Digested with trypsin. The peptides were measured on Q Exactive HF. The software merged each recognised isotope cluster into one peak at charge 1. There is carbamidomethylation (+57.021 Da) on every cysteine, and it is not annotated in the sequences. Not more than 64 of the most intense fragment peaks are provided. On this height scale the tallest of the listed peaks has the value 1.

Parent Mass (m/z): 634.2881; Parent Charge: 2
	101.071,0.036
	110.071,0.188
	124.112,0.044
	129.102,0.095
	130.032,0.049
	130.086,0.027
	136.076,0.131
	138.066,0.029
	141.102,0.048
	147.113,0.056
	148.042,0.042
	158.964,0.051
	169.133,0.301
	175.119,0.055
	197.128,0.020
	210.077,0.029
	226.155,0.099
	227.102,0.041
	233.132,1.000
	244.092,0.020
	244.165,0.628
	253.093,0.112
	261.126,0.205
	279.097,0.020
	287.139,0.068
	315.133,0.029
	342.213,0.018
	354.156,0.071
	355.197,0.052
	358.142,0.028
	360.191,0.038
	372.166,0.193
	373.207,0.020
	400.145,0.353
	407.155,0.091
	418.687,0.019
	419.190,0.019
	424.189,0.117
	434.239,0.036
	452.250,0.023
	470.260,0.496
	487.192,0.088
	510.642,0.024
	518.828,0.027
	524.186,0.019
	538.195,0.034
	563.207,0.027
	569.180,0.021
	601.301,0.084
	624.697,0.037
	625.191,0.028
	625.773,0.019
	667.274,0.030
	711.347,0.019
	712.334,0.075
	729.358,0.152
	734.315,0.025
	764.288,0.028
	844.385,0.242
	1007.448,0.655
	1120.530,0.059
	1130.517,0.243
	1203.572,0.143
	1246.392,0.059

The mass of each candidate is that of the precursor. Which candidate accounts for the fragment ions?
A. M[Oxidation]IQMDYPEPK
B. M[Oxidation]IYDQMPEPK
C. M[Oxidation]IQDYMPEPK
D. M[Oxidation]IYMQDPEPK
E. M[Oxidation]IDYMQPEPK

B
Matches among the b and y ions: 7 for A, 12 for B, 9 for C, 9 for D and 8 for E.

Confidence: very strong
Peak annotations:
- 147.113: y1
- 244.165: y2
- 373.207: y3
- 470.260: y4
- 601.301: y5
- 729.358: y6
- 844.385: y7
- 1007.448: y8
- 1120.530: y9
- 261.126: b2
- 424.189: b3
- 667.274: b5
- 129.102: y1-H2O
- 130.086: y1-NH3
- 226.155: y2-H2O
- 355.197: y3-H2O
- 452.250: y4-H2O
- 711.347: y6-H2O
- 712.334: y6-NH3
- 197.128: b2-CH4SO
- 360.191: b3-CH4SO
- 734.315: b6-CH4SO
- 233.132: a2
- 625.773: precursor-NH3²⁺
- 227.102: internal PE
- 244.092: internal DQ
- 279.097: internal YD
- 358.142: internal MPE
- 407.155: internal YDQ
- 538.195: internal YDQM
- 101.071: Imm-Q
- 136.076: Imm-Y